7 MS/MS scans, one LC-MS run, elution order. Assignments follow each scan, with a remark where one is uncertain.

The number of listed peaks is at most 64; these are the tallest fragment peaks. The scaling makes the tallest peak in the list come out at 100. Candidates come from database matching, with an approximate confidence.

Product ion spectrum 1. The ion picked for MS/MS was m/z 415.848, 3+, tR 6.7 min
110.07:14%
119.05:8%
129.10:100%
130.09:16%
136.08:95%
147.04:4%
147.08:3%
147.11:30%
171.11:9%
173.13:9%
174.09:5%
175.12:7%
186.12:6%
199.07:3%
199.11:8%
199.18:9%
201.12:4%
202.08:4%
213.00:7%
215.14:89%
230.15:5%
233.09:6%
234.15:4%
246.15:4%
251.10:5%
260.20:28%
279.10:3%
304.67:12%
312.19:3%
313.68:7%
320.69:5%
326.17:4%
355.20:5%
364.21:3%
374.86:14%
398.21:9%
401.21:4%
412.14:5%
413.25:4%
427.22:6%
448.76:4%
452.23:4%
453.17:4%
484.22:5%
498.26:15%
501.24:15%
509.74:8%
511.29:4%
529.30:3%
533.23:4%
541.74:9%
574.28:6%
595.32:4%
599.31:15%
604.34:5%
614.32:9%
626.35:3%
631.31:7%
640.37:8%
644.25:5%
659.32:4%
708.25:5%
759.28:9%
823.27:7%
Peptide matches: {"YDGNHHM(ox)DIK": 0.99}
PTMs: oxidation on M7
Explained intensity: 45%
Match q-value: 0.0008
Precursor neutral mass: 1244.522 Da
Residues whose order the peaks leave open: G3-H5, H6-D8
Ions assigned:
- 147.11: y1+
- 260.20: y2+
- 659.32: y5+
- 484.22: y8++
- 541.74: y9++
- 279.10: b2+
- 129.10: y1-H2O+
- 130.09: y1-NH3+
- 595.32: y5-CH4SO+
- 452.23: y8-CH4SO++
- 509.74: y9-CH4SO++
- 533.23: y9-NH3++
- 251.10: a2+
- 110.07: immonium H
- 136.08: immonium Y

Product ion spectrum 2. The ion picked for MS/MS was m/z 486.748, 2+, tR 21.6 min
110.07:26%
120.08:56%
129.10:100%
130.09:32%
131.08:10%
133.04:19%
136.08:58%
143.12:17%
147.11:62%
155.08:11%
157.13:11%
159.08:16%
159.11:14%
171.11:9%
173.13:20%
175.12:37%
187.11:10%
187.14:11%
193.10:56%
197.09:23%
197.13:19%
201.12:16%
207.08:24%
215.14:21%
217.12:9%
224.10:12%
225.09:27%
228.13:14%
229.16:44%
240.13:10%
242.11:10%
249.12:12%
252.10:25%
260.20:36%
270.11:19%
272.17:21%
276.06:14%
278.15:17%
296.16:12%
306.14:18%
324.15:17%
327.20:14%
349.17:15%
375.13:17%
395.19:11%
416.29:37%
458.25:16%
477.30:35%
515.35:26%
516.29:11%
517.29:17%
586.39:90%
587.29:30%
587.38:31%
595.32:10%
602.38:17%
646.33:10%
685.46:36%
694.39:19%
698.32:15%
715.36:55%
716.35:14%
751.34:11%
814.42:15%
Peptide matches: {"ASVQEWPR": 0.99}
PTMs: none
Explained intensity: 15%
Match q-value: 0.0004
Precursor neutral mass: 971.481 Da
Residues whose order the peaks leave open: A1-S2
Ions assigned:
- 175.12: y1+
- 272.17: y2+
- 458.25: y3+
- 587.29: y4+
- 715.36: y5+
- 814.42: y6+
- 159.08: b2+
- 698.32: y5-NH3+
- 349.17: y5-H2O++
- 240.13: b3-H2O+
- 131.08: a2+

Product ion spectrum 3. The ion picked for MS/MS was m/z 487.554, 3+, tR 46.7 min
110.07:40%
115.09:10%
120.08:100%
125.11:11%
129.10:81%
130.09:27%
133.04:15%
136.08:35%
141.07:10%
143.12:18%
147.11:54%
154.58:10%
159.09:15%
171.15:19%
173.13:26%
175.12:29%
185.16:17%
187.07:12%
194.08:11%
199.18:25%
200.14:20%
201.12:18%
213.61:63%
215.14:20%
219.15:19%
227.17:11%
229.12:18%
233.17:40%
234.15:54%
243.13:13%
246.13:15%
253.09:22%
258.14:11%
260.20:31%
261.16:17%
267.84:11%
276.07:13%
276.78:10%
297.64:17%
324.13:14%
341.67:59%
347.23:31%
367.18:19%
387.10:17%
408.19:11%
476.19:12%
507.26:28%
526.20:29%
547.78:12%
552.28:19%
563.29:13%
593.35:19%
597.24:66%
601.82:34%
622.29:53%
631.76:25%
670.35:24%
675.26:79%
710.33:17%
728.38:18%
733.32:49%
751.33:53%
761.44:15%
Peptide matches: {"SWHDALEDC(cam)ISK": 0.99}
PTMs: carbamidomethylation on C9
Explained intensity: 38%
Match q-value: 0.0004
Precursor neutral mass: 1459.640 Da
Residues whose order the peaks leave open: S1-D4
Ions assigned:
- 147.11: y1+
- 234.15: y2+
- 347.23: y3+
- 507.26: y4+
- 622.29: y5+
- 751.33: y6+
- 526.20: b4+
- 597.24: b5+
- 710.33: b6+
- 129.10: y1-H2O+
- 130.09: y1-NH3+
- 733.32: y6-H2O+
- 246.13: a2+
- 324.13: int HDA
- 110.07: immonium H
- 133.04: immonium C(cam)
- 159.09: immonium W

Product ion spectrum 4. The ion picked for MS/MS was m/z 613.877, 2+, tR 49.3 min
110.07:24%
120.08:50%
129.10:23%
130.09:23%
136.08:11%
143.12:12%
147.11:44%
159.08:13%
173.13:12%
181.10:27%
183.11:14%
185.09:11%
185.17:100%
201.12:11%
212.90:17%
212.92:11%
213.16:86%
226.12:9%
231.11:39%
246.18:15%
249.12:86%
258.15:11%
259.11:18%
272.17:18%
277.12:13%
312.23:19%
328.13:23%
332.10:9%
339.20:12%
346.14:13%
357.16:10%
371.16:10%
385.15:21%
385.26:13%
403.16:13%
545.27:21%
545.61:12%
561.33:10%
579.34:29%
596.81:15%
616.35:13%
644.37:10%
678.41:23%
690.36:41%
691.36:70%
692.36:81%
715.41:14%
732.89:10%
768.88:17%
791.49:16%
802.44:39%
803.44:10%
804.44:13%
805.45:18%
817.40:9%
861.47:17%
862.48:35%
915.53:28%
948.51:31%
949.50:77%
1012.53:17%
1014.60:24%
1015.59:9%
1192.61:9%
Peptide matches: {"VIVLSAAAQGIGK": 0.99}
PTMs: none
Explained intensity: 26%
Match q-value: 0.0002
Precursor neutral mass: 1225.739 Da
Residues whose order the peaks leave open: V1-I2, A7-G12
Ions assigned:
- 147.11: y1+
- 644.37: y7+
- 715.41: y8+
- 802.44: y9+
- 915.53: y10+
- 1014.60: y11+
- 213.16: b2+
- 312.23: b3+
- 129.10: y1-H2O+
- 130.09: y1-NH3+
- 185.17: a2+

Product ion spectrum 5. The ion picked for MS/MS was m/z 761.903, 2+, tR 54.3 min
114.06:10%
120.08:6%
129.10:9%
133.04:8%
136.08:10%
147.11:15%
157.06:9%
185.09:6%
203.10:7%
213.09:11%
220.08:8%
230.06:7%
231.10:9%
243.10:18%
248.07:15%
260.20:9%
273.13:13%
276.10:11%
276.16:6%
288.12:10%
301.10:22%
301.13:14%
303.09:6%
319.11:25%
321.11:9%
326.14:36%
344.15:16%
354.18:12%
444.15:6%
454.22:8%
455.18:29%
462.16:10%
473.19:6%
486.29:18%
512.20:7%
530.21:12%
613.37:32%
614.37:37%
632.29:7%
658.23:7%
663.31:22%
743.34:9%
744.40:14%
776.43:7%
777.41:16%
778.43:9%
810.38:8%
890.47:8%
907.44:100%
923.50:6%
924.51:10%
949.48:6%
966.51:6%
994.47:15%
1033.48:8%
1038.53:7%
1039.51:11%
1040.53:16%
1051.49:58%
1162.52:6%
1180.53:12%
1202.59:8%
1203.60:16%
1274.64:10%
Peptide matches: {"DLSQIQQAIQNHK": 0.60}
Precursor neutral mass: 1521.791 Da
Ions assigned:
- 147.11: y1+
- 966.51: y8+
- 129.10: y1-H2O+
- 949.48: y8-NH3+
Another precursor seems to contribute: C(cam)SAYDFYPQQIK, 2+, precursor 760.35. Ions: b2+ 248.07, y2+ 260.20, b3+ 319.11, y5+ 613.37, y6+ 776.43, y7+ 923.50, y8+ 1038.53

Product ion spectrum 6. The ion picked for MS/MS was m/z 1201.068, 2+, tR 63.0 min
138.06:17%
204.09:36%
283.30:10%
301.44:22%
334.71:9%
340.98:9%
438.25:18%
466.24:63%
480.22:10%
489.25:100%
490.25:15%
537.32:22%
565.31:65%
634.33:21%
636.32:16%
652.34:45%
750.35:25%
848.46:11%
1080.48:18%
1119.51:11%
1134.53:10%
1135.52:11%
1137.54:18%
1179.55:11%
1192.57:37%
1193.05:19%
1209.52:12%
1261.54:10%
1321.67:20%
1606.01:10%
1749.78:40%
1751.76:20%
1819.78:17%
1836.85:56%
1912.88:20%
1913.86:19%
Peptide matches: {"INTHVSPVC(cam)LAETNDNFPGGMK": 0.90}
PTMs: carbamidomethylation on C9
Explained intensity: 72%
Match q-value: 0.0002
Precursor neutral mass: 2400.121 Da
Residues whose order the peaks leave open: I1-H4, P7-V8, C9-A11, T13-D15, P18-K22
Ions assigned:
- 489.25: y5+
- 636.32: y6+
- 750.35: y7+
- 1080.48: y10+
- 1209.52: y11+
- 1749.78: y16+
- 1836.85: y17+
- 466.24: b4+
- 565.31: b5+
- 652.34: b6+
- 848.46: b8+
- 1321.67: b12+
- 1912.88: b17+
- 1819.78: y17-NH3+
- 1135.52: y21-H2O++
- 634.33: b6-H2O+
- 1119.51: b21-NH3++
- 438.25: a4+
- 537.32: a5+
- 1192.57: p-NH3++

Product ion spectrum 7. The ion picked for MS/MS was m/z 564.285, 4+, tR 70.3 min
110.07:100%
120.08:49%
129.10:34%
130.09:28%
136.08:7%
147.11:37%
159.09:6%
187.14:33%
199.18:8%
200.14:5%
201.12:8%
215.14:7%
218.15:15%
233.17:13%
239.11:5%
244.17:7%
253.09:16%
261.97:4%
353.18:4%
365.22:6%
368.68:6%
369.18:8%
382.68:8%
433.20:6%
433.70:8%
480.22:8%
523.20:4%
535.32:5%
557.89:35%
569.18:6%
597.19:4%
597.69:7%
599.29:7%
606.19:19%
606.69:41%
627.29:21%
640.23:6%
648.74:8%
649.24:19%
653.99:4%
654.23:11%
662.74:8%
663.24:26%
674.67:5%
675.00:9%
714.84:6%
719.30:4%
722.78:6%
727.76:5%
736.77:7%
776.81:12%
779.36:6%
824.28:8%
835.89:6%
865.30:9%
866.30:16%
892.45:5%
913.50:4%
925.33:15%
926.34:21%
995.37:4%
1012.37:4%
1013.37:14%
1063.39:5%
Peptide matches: {"TLQQILEAEKEM(ox)HGAEWPK": 0.90}
PTMs: oxidation on M12
Explained intensity: 33%
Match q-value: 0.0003
Precursor neutral mass: 2253.111 Da
Residues whose order the peaks leave open: T1-L2, A8-W17
Ions assigned:
- 147.11: y1+
- 244.17: y2+
- 714.84: y12++
- 779.36: y13++
- 835.89: y14++
- 892.45: y15++
- 215.14: b2+
- 129.10: y1-H2O+
- 130.09: y1-NH3+
- 187.14: a2+
- 110.07: immonium H
- 159.09: immonium W

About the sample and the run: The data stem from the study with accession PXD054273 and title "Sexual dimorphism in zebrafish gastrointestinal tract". The origin of the sample is Danio rerio. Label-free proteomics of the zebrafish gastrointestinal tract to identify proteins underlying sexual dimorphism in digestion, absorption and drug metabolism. Experimental condition: material: gastrointestinal tract. Peptides were produced with trypsin as the protease. The fragmentation method was HCD, and the measurements were made on Q Exactive HF.